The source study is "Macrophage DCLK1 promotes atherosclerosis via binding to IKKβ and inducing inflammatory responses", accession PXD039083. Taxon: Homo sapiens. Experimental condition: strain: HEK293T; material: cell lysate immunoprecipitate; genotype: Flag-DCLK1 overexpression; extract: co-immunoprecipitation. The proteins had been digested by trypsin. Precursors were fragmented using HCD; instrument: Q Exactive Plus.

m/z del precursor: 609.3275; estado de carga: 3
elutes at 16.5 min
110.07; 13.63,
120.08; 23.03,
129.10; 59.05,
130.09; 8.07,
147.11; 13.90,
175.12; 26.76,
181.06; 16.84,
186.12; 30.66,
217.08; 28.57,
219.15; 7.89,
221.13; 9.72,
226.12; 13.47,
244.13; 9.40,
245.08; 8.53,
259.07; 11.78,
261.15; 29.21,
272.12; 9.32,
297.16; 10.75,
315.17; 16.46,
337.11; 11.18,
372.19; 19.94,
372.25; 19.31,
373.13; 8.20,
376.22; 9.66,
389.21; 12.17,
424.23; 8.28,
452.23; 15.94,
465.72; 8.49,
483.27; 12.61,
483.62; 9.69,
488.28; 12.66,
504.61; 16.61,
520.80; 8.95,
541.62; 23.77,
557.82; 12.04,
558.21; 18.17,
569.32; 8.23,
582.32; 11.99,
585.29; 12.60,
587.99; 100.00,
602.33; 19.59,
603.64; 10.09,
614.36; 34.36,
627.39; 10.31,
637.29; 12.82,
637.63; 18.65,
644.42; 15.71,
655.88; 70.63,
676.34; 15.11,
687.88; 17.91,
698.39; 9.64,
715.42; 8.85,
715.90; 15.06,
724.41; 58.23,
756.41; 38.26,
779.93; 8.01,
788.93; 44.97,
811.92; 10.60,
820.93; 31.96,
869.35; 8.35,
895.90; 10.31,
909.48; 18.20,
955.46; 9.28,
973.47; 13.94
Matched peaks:
imm H	110.07
y1	175.12
b2	186.12
b3-H2O	297.16
b3	315.17
y6++	372.25
a4	424.23
b4	452.23
y12+++	504.61
y9++	557.82
p-CH4SO+++	587.99
p-NH3+++	603.64
y10++	614.36
y5-NH3	627.39
y5	644.42
y11-CH4SO++	655.88
y11++	687.88
y12-CH4SO++	724.41
y12++	756.41
y13-CH4SO++	788.93
y13-H2O++	811.92
y13++	820.93
Sequence: GKEHM(ox)IQNEVSILRR
Certainty: near certain, 99%
Mods: oxidation on M5
Molecular formula: C76H132N26O24S
Explained intensity: 50%
Protein: Serine/threonine-protein kinase DCLK1 (DCLK1, O15075)
Residues: 428-442
Protein's organism: Homo sapiens
Measured neutral mass: 1824.961 Da